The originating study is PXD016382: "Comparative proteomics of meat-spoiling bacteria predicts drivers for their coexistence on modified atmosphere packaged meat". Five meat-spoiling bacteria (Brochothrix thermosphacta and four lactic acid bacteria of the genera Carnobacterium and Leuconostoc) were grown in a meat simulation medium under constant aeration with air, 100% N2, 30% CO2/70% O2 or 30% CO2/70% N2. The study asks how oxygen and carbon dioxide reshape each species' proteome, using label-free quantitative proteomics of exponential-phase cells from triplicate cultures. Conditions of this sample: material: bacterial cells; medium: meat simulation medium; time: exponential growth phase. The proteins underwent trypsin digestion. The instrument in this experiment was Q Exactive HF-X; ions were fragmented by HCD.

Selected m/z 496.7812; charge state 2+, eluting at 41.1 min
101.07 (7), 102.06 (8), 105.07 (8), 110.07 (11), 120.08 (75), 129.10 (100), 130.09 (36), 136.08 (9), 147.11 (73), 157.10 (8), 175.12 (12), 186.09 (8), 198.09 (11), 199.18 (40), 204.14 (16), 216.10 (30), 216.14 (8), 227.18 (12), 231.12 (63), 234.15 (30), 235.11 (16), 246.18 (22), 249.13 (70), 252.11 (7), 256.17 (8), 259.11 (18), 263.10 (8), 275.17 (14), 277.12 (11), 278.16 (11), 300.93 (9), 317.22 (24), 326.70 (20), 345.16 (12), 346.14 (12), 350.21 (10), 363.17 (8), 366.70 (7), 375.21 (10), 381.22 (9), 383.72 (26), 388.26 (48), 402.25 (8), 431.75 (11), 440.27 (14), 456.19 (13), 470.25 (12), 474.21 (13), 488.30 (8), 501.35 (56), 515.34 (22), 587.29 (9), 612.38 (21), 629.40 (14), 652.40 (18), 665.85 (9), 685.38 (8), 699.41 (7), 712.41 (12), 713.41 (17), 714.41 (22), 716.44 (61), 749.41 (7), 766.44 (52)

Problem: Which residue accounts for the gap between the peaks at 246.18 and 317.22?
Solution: The separation is 71.04, consistent with alanine (A) at residue mass 71.04.

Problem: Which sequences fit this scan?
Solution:
- EFSQLAAVK | 0.99

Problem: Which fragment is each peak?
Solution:
- y1-18, 129.10
- imm. F, 120.08
- y1, 147.11
- a2, 249.13
- y7, 716.44
- y5, 501.35
- y4, 388.26
- y1-17, 130.09
- int(SQ), 216.10
- y3, 317.22
- y2, 246.18
- y6-17, 612.38
- b2-18, 259.11
- int(FS), 235.11
- y6, 629.40
- b4-18, 474.21
- b3-18, 346.14
- int(FSQ-18), 345.16
- int(SQ-18), 198.09
- b2, 277.12
- y7-17(2+), 350.21
- b5-18, 587.29
- int(FSQ), 363.17
- a1, 102.06
- int(LAA), 256.17
- imm. Q, 101.07
- y7-17, 699.41

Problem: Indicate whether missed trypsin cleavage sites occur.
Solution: No missed sites.

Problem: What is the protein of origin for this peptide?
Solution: adenosylhomocysteine nucleosidase (C122C_0345, A0ABM9V211, Leuconostoc gasicomitatum), residues 128 to 136; it is shared, with other genes numbering 1.

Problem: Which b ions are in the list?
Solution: b2.